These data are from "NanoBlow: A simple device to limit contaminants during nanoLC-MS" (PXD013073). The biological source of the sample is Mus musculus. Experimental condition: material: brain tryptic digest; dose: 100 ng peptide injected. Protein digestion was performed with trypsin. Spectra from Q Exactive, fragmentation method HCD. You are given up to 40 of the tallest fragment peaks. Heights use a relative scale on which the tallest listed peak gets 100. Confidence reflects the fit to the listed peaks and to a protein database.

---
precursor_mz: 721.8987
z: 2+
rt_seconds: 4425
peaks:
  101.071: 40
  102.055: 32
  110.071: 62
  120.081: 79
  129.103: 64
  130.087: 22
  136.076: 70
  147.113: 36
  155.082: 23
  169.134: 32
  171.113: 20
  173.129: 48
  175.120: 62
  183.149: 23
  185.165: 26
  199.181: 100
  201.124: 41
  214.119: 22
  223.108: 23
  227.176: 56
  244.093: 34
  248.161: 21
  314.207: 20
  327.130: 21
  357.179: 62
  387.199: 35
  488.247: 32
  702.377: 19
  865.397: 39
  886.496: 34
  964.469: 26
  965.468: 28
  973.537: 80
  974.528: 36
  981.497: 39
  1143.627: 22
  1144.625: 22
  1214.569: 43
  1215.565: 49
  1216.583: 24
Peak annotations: 175.120 [y1 +R] | 387.199 [y3 +PD] | 488.247 [y4 +T] | 702.377 [y6 +TI] | 886.496 [y8 +AL] | 973.537 [y9 +S] | 1143.627 [y11 +GI] | 357.179 [b4] | 1144.625 [y11 iso1]
Peptide call: ADIGISALTITPDR
Chance of being right: 0.99
Not ruled out: n/a
Formula: C62H107N17O22 | Share of listed intensity explained: 23% | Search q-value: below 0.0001 | Protein's organism: Mus musculus | Observed mass: 1441.783 Da | Order not shown by the fragments: A1-I3, A7-L8, T9-I10, P12-D13